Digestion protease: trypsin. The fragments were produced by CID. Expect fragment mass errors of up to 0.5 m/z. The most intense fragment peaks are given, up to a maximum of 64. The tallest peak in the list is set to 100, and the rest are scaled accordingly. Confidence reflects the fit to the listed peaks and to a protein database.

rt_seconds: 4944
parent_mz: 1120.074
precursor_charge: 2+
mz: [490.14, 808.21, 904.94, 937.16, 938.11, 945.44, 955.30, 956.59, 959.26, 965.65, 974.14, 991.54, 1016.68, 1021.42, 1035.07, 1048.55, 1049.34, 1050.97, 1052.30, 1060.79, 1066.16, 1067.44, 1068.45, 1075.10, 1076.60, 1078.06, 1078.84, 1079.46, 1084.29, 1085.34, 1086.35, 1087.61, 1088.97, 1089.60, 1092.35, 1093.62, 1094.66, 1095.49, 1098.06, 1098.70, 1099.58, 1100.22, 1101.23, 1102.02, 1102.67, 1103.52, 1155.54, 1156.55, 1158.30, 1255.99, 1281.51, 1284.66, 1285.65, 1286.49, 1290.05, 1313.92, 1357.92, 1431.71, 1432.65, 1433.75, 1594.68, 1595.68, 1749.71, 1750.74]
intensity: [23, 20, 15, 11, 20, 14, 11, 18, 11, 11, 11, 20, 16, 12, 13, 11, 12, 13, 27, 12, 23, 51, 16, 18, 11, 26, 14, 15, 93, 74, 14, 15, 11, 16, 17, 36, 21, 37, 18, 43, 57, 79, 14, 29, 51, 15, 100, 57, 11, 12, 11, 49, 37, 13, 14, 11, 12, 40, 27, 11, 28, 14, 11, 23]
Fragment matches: no assignments
Candidate: no reliable match
Neutral mass: 2238.133 Da